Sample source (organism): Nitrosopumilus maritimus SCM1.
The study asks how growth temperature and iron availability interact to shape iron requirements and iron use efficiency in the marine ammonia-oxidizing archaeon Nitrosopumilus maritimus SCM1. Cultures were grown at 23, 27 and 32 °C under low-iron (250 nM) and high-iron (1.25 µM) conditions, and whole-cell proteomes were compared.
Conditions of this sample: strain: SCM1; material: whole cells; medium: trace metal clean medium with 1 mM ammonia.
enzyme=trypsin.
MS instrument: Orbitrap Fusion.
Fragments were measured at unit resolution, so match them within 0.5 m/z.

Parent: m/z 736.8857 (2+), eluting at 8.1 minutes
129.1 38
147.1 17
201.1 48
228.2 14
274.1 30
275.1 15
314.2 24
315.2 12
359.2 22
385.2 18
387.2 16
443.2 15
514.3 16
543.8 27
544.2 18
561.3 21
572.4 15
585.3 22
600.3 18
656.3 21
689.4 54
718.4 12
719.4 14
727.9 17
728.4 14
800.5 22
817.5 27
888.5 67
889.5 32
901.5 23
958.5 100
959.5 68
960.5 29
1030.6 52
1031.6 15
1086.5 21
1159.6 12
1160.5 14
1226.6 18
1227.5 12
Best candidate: GTDIKGPVAAEASEK (prob. 0.90)
Theoretical neutral mass: 1471.7518 Da
Mass error: +3.4 ppm
Intensity explained: 39%
Species: Nitrosopumilus maritimus
Precursor neutral mass: 1471.757 Da
Order not shown by the fragments: G1-D3, P7-E14
Peak assignments:
958.5	y10
959.5	y10 iso1
129.1	y1-H2O
274.1	b3
543.8	y11^2
901.5	y9
359.2	a4
1086.5	y11
600.3	y12^2
727.9	p-H2O^2
147.1	y1
387.2	b4
572.4	b6